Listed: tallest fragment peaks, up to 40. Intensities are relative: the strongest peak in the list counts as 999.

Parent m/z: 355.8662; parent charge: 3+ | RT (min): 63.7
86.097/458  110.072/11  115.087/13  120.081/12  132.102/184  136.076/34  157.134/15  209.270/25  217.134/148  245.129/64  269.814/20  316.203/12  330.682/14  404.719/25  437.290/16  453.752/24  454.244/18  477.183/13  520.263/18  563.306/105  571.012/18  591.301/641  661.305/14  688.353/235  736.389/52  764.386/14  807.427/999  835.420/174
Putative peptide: APREHPFVL, probability 99%
Molecular formula: C50H76N14O12
Error: +0.1 ppm
Intensity explained: 91%
Bond coverage: 5 of 8
Species: Homo sapiens
Neutral mass: 1064.577 Da
Fragment annotation: 132.102 [y1+], 454.244 [b4+], 591.301 [b5+], 688.353 [b6+], 835.420 [b7+], 563.306 [a5+], 807.427 [a7+], 217.134 [internal-PF-CO], 245.129 [internal-PF], 520.263 [internal-PREH], 764.386 [internal-PREHPF], 86.097 [immonium L/I], 110.072 [immonium H], 120.081 [immonium F]

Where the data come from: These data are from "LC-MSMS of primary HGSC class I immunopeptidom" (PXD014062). Sample: Homo sapiens. The sample: material: ovarian tumor tissue; clinical group: high-grade serous ovarian carcinoma; extract: MHC class I immunoprecipitated peptides (W6/32). The analysis was done without digesting the sample with a protease. The instrument used was Q Exactive HF.